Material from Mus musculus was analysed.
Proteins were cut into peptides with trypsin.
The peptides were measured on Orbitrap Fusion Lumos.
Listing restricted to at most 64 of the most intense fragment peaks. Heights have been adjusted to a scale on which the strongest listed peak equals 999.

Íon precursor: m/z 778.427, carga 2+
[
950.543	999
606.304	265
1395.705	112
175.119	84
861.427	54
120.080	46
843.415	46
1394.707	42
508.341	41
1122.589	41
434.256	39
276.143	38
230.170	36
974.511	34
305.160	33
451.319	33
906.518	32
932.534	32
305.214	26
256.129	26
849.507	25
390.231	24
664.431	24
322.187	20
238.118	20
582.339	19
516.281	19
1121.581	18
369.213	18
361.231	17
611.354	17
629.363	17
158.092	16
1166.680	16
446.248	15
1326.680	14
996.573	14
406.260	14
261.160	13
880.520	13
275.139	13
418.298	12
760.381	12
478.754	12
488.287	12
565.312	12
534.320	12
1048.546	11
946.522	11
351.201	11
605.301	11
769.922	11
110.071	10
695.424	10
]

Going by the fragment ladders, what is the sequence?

Precursor at m/z 778.427 and 2+, hence neutral mass 1554.839 Da.

y series, reading in from the C-terminus, initial value water plus a proton (19.018):
y1 175.119: +156.101 = R
y2 322.187: +147.068 = F
y4 582.339: +260.152 = perhaps F + L/I (order unknown)
y5 695.424: +113.085 = L/I
y? 950.543: +255.119 = a stretch of undetermined residues
y? 1122.589: +172.046 = perhaps D + G (order unknown)
From the last y ion up to MH+: 433.26 = E with the terminal +304.21

b ions: N-terminus first, starting mass one proton (1.007):
b1 434.256: +433.249 = E with the terminal +304.21
b3 606.304: +172.048 = perhaps D + G (order unknown)
b5 760.381: +154.077 = perhaps G + P (order unknown)
b6 861.427: +101.046 = T
b7 974.511: +113.084 = L/I
b8 1121.581: +147.070 = F
From the final b ion to the whole peptide (MH+ minus water): 416.26 = a stretch of undetermined residues

Given the precursor mass, the b ion at 1121.581 and the y ion at 322.187 break bonds that are 113.09 apart: L/I

Result: [+304.2071]-E{172.048}{154.077}TLFLFR, incomplete where a mass is shown. Mass does not tell L from I, so L stands for either.

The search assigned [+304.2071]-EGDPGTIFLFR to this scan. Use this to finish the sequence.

172.048 = GD (calculated 172.048)
154.077 = PG (calculated 154.074)
The peptide's calculated mass is 1554.837 Da.

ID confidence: confident
Peak identities: imm. F at 120.08, y1-NH3 at 158.09, y1 at 175.12, internal-PGT-H2O at 238.12, internal-PGT at 256.13, internal-IF at 261.16, y2-NH3 at 305.16, intact tag at 305.21, y2 at 322.19, internal-PGTI at 369.21, a1 at 406.26, b1 at 434.26, internal-PGTIF at 516.28, y4-NH3 at 565.31, y4 at 582.34, b3 at 606.30, internal-PGTIFL at 629.36, y5 at 695.42, b5 at 760.38, b6-H2O at 843.42, b6 at 861.43, y8-H2O at 932.53, a7 at 946.52, y8 at 950.54, b7 at 974.51, y9-NH3 at 1048.55, b8 at 1121.58, y10 at 1122.59